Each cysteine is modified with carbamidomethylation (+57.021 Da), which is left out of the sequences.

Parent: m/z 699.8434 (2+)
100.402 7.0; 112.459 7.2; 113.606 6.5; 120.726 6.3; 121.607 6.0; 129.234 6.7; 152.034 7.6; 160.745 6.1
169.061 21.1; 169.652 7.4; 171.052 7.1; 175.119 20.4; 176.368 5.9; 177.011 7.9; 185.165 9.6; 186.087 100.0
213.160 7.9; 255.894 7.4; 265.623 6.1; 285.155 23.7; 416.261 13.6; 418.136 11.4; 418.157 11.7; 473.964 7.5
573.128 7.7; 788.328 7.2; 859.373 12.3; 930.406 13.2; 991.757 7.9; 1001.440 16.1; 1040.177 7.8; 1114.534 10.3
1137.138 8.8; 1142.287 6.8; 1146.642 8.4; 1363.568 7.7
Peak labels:
186.087 b2+
285.155 b3+
169.061 b2-NH3+
175.119 y1+
1001.440 y8+
416.261 y3+
930.406 y7+
859.373 y6+
1114.534 y9+
185.165 internal-VL-CO
213.160 internal-VL
788.328 y5+
Sequence: GQVLAAAY(ph)ELQR
Est. probability: 0.99
Mods: phosphorylation on Y8 | Monoisotopic mass: 1397.6704 Da | Intensity explained: 59% | Bond coverage: 8 of 11 | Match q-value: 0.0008 | Organism: Mus musculus | Residues whose order the peaks leave open: G1-Q2, Y8-E9, L10-Q11

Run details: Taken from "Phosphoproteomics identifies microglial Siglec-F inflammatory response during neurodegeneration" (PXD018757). The specimen is from Mus musculus. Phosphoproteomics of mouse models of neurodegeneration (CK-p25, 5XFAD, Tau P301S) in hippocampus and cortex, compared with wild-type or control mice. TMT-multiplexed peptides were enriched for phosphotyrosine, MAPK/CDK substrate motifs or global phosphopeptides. Peptides were produced with trypsin as the protease. Fragmented using HCD.